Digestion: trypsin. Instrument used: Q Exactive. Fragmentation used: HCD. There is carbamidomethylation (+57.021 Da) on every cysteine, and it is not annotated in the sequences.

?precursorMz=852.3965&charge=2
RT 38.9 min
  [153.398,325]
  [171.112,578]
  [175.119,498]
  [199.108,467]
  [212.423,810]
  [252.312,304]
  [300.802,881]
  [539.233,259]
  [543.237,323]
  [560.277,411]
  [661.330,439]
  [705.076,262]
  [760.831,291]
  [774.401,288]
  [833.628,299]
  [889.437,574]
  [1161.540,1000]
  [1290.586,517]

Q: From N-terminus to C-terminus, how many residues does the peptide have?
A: Residue count: 15.

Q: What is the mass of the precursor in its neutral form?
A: The expression (m/z − 1.00728) × 2 evaluates to 1702.778 Da.

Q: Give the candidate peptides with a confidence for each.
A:
1. TPSQEGSQDLTQEQR (99%)

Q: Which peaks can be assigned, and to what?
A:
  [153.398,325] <unassigned>
  [171.112,578] <a2>
  [175.119,498] <y1>
  [199.108,467] <b2>
  [212.423,810] <unassigned>
  [252.312,304] <unassigned>
  [300.802,881] <unassigned>
  [539.233,259] <unassigned>
  [543.237,323] <b5>
  [560.277,411] <y4>
  [661.330,439] <y5>
  [705.076,262] <unassigned>
  [760.831,291] <unassigned>
  [774.401,288] <y6>
  [833.628,299] <unassigned>
  [889.437,574] <y7>
  [1161.540,1000] <y10>
  [1290.586,517] <y11>

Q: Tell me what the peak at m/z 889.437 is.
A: m/z 889.437, ion y7, the last 7 residues (DLTQEQR), charge 1+.